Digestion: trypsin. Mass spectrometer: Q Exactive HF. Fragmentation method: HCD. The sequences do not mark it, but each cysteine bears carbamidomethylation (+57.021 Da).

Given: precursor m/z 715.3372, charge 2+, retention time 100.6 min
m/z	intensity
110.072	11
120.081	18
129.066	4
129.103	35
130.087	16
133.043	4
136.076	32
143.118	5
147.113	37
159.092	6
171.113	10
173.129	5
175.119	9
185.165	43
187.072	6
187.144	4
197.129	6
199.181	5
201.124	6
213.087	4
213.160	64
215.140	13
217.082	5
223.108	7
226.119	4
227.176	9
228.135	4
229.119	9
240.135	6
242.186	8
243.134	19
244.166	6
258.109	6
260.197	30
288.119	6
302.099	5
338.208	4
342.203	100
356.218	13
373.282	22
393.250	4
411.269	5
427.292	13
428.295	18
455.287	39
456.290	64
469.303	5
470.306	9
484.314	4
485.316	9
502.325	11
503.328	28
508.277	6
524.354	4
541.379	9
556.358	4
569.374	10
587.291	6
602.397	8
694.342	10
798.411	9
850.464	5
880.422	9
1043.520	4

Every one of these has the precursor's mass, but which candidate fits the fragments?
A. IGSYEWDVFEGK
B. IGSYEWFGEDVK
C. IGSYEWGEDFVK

C.

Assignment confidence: firm
Peak annotations:
imm F: 120.081
y1-H2O: 129.103
y1-NH3: 130.087
imm Y: 136.076
a2: 143.118
y1: 147.113
imm W: 159.092
b2: 171.113
b3-H2O: 240.135
y3: 393.250
y4: 508.277
y6: 694.342
y7: 880.422